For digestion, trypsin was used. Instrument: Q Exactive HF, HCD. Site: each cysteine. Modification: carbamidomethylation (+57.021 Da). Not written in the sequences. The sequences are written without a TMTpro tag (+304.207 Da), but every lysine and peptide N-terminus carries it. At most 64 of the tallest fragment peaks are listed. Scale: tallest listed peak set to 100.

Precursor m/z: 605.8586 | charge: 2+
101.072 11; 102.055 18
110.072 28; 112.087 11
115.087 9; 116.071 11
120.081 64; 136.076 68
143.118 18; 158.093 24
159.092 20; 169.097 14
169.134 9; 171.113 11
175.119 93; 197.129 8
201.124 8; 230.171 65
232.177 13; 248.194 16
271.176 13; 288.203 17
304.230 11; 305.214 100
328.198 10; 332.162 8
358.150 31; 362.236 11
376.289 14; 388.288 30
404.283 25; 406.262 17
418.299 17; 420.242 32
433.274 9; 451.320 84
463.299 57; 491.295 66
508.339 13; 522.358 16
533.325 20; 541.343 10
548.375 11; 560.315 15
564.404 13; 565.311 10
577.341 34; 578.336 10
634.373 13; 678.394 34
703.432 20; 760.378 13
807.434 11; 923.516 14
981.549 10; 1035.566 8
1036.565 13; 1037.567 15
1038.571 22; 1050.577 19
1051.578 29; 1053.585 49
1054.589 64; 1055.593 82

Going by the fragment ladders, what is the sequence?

The precursor has m/z 605.8586 and charge 2+, which gives a neutral mass of 1209.703 Da.

y series, C-terminal end first, starting from the mass of water plus a proton (19.018):
y1 175.119: +156.101 = R
y2 288.203: +113.084 = L/I
y? 565.311: +277.108 = a gap that may be N + Y (this step gives no order)
y? 678.394: +113.083 = L/I
y? 807.434: +129.040 = E
MH+ exceeds the last y ion by 403.28, corresponding to V with the terminal +304.21

The b series goes from the N-terminus, and its starting value is a proton (1.007):
b1 404.283: +403.276 = V with the terminal +304.21
b2 533.325: +129.042 = E
b4 703.432: +170.107 = a gap that may be A + V, or G + L/I (this step gives no order)
b6 923.516: +220.084 = a gap that may be G + Y (this step gives no order)
Difference between MH+ less water and the last b ion: 269.18 = a gap that may be L/I + R (this step gives no order)

From b 703.432, y 565.311 and the neutral mass: 57.03 = G

What the steps support is VELG{220.084}LR; they leave the rest open. Leu and Ile weigh the same, so both are written L.

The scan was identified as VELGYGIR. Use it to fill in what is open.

YG accounts for the 220.084 gap (calc. 220.085).
Calculated mass 1209.704 Da; observed 1209.703 Da.

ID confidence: confident
Fragment matches: immonium E = 102.055 | immonium R-NH3 = 112.087 | immonium Y = 136.076 | y1-NH3 = 158.093 | y1 = 175.119 | y2-NH3 = 271.176 | y2 = 288.203 | tag ion = 305.214 | y3-NH3 = 328.198 | a1 = 376.289 | b1 = 404.283 | b2 = 533.325 | y5 = 565.311 | y6 = 678.394 | b4 = 703.432 | y7 = 807.434 | b6 = 923.516